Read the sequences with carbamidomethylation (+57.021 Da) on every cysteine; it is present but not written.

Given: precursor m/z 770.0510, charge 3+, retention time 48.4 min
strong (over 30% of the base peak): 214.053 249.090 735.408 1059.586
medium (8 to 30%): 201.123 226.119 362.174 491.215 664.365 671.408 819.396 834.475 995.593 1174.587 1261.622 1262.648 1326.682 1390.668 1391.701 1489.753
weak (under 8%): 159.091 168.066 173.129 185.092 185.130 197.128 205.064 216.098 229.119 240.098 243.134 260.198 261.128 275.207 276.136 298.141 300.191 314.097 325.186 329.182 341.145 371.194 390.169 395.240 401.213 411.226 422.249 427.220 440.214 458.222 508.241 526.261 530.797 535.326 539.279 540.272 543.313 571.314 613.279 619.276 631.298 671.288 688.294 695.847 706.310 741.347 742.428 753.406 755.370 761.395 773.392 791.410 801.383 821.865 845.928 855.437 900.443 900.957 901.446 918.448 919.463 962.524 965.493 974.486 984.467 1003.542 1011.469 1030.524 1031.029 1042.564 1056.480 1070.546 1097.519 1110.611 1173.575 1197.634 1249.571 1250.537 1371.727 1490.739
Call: TM[Oxidation]LEQSLVESDPQVAEIM[Oxidation]KK - almost certain
PTMs: oxidation on M2 and oxidation on M18
Formula: C97H166N24O36S2
Mass error: -1.1 ppm
Intensity explained: 70%
Bonds covered: 15 of 19
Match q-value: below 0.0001
Organism: Sordaria macrospora
Measured neutral mass: 2307.131 Da
Residues the ladder does not order: T1-M2, E9-D11
Peak identities: 1059.586 y9; 249.090 b2; 735.408 y6; 995.593 y9-CH4SO; 834.475 y7; 226.119 internal-PQ; 362.174 b3; 671.408 y6-CH4SO; 1326.682 y12-CH4SO; 819.396 b7; 491.215 b4; 201.123 internal-SL; 664.365 y5; 1390.668 y12; 1489.753 y13; 688.294 b6-H2O; 422.249 y3; 706.310 b6; 229.119 internal-VE; 325.186 internal-PQV; 440.214 internal-DPQV; 185.092 b2-CH4SO; 918.448 b8; 535.326 y4; 901.446 b8-NH3; 261.128 internal-M[Oxidation]L; 371.194 internal-LEQ; 216.098 internal-QS; 275.207 y2; 173.129 internal-SL-CO; 243.134 internal-LE; 801.383 b7-H2O; 695.847 y12++; 1030.524 y18++; 458.222 internal-LEQS; 1110.611 y10-CH4SO; 962.524 y8; 276.136 internal-M[Oxidation]K; 619.276 b5; 390.169 internal-M[Oxidation]LE; 300.191 internal-SLV; 427.220 b4-CH4SO; 900.443 b8-H2O; 329.182 internal-QSL; 1249.571 b11; 341.145 internal-DPQ; 1042.564 y9-NH3; 900.957 y16-NH3++

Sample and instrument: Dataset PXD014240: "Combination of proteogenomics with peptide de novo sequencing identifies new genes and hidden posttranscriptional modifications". Sample organism: Sordaria macrospora. Proteolysis was carried out with trypsin.